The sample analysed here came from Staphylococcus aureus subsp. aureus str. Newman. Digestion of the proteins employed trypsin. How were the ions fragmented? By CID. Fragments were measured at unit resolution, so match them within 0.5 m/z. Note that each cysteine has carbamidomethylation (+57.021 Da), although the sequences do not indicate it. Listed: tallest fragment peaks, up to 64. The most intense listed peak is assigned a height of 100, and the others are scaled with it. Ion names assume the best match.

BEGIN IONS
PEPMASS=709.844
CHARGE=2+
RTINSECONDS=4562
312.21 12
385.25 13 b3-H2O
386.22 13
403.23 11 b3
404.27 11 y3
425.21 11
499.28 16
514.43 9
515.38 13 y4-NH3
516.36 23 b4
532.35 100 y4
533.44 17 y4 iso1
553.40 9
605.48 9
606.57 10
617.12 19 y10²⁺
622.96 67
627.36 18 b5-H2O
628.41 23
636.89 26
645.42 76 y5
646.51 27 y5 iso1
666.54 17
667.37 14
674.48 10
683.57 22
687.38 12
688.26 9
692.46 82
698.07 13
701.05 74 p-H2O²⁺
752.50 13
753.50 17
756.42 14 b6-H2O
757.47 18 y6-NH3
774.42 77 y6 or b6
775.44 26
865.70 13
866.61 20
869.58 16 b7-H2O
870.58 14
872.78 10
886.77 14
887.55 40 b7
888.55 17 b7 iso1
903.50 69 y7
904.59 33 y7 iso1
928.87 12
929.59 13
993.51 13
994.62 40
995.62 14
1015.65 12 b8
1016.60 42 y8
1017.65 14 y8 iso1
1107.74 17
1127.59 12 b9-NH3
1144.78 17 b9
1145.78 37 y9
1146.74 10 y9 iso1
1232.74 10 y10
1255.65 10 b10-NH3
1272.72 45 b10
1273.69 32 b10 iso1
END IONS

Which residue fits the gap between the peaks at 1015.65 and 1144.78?
The spacing comes out at 129.13. That corresponds to glutamate (E), residue mass 129.04.

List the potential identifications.
  WSELEEIKEQQ (near certain, 99%)

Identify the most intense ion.
The ion y4 gives the peak at m/z 532.35; it corresponds to the last 4 residues (KEQQ), charge 1+.

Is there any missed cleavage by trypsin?
1; cleavage was missed after K8.

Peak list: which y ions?
y3, y4, y5, y7, y8, y9 and y10.

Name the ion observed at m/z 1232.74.
m/z 1232.74 is labelled y10, which refers to the last 10 residues (SELEEIKEQQ), charge 1+.